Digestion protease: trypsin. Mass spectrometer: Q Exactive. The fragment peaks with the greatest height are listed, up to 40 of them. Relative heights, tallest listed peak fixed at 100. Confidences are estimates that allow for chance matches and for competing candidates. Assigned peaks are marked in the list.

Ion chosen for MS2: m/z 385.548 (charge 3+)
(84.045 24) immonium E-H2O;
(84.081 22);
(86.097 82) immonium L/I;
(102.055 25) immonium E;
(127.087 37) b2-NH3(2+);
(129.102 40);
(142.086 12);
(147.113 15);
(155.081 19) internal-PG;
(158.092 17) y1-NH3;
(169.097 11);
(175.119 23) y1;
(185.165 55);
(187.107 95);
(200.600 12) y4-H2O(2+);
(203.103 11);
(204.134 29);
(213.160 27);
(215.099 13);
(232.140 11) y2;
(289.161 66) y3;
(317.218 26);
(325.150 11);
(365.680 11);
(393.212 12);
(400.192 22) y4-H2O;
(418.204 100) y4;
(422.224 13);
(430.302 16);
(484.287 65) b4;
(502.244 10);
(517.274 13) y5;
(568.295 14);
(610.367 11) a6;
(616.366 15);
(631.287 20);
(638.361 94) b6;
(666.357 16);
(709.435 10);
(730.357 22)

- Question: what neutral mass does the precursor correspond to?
  1153.622 Da, calculated as (m/z − 1.00728) × 3.

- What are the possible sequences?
  IRVDPGVEGGR 99%

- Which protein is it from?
  Aspartate-semialdehyde dehydrogenase (asd, A0A9R0UE36), residues 306 to 316.

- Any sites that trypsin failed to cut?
  1 skipped, after R2.

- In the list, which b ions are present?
  b4 and b6.